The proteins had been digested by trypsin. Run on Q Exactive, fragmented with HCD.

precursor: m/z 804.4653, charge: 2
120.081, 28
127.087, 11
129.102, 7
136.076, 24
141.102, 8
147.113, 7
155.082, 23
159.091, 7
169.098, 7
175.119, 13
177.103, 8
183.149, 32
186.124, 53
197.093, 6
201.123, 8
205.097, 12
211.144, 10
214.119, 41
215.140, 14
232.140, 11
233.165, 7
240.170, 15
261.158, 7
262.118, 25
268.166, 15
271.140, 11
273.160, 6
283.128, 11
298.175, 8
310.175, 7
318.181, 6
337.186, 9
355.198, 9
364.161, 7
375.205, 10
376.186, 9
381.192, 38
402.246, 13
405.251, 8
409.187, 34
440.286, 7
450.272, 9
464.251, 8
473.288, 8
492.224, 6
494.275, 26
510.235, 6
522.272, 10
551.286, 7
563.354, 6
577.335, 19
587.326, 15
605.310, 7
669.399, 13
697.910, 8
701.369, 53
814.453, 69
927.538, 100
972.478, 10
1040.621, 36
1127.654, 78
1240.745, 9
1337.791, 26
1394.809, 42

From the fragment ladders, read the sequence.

A precursor at m/z 804.4653 with charge 2+ means a neutral mass of 1606.916 Da.

For the y series, read from the C-terminus and start from water plus a proton (19.018):
y1 175.119: +156.101 = R
y2 232.140: +57.021 = G
y4 402.246: +170.106 = possibly A + V, or G + L/I (order not shown)
y5 473.288: +71.042 = A
y6 587.326: +114.038 = N
y7 701.369: +114.043 = N
y8 814.453: +113.084 = L/I
y9 927.538: +113.085 = L/I
y10 1040.621: +113.083 = L/I
y11 1127.654: +87.033 = S
y12 1240.745: +113.091 = L/I
y13 1337.791: +97.046 = P
y14 1394.809: +57.018 = G
From the last y ion up to MH+: 213.11 = possibly G + R, or N + V (order not shown)

For the b series, read from the N-terminus and start from a proton (1.007):
b2 214.119: +213.112 = possibly G + R, or N + V (order not shown)
b3 271.140: +57.021 = G

So far the sequence reads <gap 213.112>GPLSLLLNNA<gap 170.106>GR, with masses in place of the unread parts. Leu and Ile weigh the same, so both are written L.

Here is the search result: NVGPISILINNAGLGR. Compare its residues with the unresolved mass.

NV accounts for the 213.112 gap (calc. 213.111).
GL accounts for the 170.106 gap (calc. 170.106).
Calculated mass 1606.915 Da; observed 1606.916 Da.

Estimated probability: 0.99
Peak assignments:
m/z 175.119: y1 +R
m/z 232.140: y2 +G
m/z 402.246: y4 +GL
m/z 473.288: y5 +A
m/z 587.326: y6 +N
m/z 701.369: y7 +N
m/z 814.453: y8 +I
m/z 927.538: y9 +L
m/z 1040.621: y10 +I
m/z 1127.654: y11 +S
m/z 1240.745: y12 +I
m/z 1337.791: y13 +P
m/z 669.399: y13 2+
m/z 1394.809: y14 +G
m/z 697.910: y14 2+
m/z 214.119: b2 +NV
m/z 271.140: b3 +G
m/z 197.093: b2-NH3
m/z 464.251: b5-NH3
m/z 551.286: b6-NH3
m/z 186.124: a2
m/z 127.087: int GP-CO
m/z 155.082: int GP
m/z 183.149: int PI-CO
m/z 201.123: int IS
m/z 211.144: int PI
m/z 268.166: int GPI
m/z 298.175: int PIS
m/z 355.198: int GPIS